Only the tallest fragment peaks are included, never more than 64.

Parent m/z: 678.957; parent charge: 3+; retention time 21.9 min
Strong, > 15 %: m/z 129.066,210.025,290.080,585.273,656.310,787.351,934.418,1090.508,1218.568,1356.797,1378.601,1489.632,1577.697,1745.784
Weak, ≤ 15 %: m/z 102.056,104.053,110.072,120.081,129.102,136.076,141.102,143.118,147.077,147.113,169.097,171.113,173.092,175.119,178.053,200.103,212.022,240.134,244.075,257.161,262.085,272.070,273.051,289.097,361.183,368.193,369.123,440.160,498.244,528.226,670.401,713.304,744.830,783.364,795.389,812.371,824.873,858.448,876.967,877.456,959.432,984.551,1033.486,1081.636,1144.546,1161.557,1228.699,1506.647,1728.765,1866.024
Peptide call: EC[Carbamidomethyl]PAAQC[Carbamidomethyl]GAGVFMASHADR - 0.99
Modified residues: carbamidomethylation on C2 and carbamidomethylation on C7 | Elemental formula: C82H127N27O28S3 | Calculated monoisotopic mass: 2033.8506 Da | Intensity explained: 68% | Cleavages seen: 15 of 18 | Source protein: Ribosomal protein s27a, putative (ACA1_184040, L8H9Q4) | Order not fixed by the main ion series: E1-C2, G8-A9, A17-D18
Marked peaks:
y17	1745.784
y8	934.418
y13	1378.601
y10	1090.508
y12	1218.568
internal GA	129.066
y6	656.310
y7	787.351
y14-NH3	1489.632
y15	1577.697
y5	585.273
b2	290.080
internal PA	169.097
y1	175.119
immonium F	120.081
internal PAA	240.134
y14	1506.647
b2-H2O	272.070
y4	498.244
internal PAAQ	368.193
b3-H2O	369.123
y9	1033.486
b4-H2O	440.160
a1	102.056
internal PA-CO	141.102
y14-H2O++	744.830
y17-NH3	1728.765
immonium M	104.053
a2	262.085
internal QC[Carbamidomethyl]	289.097
y3	361.183
internal PAAQC[Carbamidomethyl]	528.226
y16++	824.873
immonium H	110.072
internal AQ	200.103

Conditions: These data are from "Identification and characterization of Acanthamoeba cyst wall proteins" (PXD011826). The sample was sourced from Acanthamoeba castellanii str. Neff. Conditions of this sample: strain: Neff; material: purified mature cyst walls. The peptides result from digestion with trypsin.